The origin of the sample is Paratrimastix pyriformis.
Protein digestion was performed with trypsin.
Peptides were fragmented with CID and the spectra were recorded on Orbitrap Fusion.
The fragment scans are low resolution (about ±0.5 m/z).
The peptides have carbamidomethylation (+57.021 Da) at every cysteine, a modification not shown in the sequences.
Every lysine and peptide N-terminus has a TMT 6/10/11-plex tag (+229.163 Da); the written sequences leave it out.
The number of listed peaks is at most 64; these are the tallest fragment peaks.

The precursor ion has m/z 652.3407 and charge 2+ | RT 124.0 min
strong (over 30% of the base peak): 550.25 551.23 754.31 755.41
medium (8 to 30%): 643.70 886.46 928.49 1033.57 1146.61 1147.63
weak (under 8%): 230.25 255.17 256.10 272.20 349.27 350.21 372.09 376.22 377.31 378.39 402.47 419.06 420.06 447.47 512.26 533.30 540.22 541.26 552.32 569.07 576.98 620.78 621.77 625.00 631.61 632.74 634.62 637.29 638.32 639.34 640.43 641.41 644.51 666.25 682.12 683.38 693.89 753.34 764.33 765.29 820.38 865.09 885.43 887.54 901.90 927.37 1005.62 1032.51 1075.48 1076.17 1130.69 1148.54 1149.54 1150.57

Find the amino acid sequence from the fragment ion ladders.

Since the precursor at m/z 652.3407 has charge 2+, its neutral mass is 1302.667 Da.

y series read C-terminus first; origin at water plus a proton (19.018):
y2 272.20: +253.18 = maybe P + R; order not shown
y4 550.25: +278.05 = maybe D + Y, or F + M, or M + M(+15.99); order not shown
y6 764.33: +214.08 = maybe D + V, or L/I + T; order not shown
y7 927.37: +163.04 = Y
End of the y ladder to MH+: 376.30 = F with the terminal +229.16

In the b series, reading runs from the N-terminus and begins at a proton (1.007):
b1 377.31: +376.30 = F with the terminal +229.16
b2 540.22: +162.91 = Y
b3 639.34: +99.12 = V
b4 754.31: +114.97 = D
b5 885.43: +131.12 = M
b6 1032.51: +147.08 = F
Step from the final b ion to the whole peptide (MH+ - H2O): 253.15 = maybe P + R; order not shown

The steps fix FYVDMF[253.18 Da], where a mass stands for residues that they leave open.

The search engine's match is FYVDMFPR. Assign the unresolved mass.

253.18: PR, 253.154 by calculation
The peptide's calculated mass is 1302.663 Da.

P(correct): 99%
Assignments:
- 550.25: y4+
- 754.31: b4+
- 255.17: y2-NH3+
- 377.31: b1+
- 885.43: b5+
- 1032.51: b6+
- 639.34: b3+
- 540.22: b2+
- 272.20: y2+
- 927.37: y7+
- 764.33: y6+
- 533.30: y4-NH3+
- 349.27: a1+
- 512.26: a2+